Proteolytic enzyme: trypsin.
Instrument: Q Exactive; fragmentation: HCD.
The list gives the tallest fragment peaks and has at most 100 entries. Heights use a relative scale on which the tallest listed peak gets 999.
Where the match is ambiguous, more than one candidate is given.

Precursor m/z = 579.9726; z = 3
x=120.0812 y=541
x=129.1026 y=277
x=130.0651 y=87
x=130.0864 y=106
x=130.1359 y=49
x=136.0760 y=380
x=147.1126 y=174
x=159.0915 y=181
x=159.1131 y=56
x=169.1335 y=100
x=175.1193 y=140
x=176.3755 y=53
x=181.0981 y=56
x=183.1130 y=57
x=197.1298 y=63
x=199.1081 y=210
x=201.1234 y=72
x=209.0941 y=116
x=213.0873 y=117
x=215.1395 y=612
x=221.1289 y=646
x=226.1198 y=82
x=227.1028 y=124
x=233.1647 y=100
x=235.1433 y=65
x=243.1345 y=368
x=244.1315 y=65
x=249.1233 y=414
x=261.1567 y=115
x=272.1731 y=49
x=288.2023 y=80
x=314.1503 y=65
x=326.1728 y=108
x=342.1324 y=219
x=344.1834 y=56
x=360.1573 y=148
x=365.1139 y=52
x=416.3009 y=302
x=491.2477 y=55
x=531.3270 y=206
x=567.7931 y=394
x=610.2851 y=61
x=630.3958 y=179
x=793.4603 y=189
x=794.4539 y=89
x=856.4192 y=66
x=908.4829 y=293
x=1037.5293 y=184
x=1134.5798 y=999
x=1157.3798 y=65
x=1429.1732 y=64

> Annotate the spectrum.
ion	m/z
imm(F)	120.0812
imm(Y)	136.0760
y1	175.1193
int PE-CO	199.1081
int PE-H2O	209.0941
a2	215.1395
int TF-CO	221.1289
int PE	227.1028
b2	243.1345
int DK	244.1315
int TF	249.1233
y2	288.2023
b3-H2O	326.1728
int PED	342.1324
b3	344.1834
y3	416.3009
b4	491.2477
y4	531.3270
y9++	567.7931
y5	630.3958
y6	793.4603
y7	908.4829
y8	1037.5293
y9	1134.5798

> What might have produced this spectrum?
IETFIPEDYVDKLR (0.99)

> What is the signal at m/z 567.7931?
You are looking at y9++ at m/z 567.7931, which corresponds to the last 9 residues (PEDYVDKLR), charge 2+.

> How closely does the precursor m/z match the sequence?
Error in ppm: -1.5 (calculated m/z 579.9734).

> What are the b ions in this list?
b2, b3 and b4.

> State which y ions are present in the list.
y1, y2, y3, y4, y5, y6, y7, y8 and y9.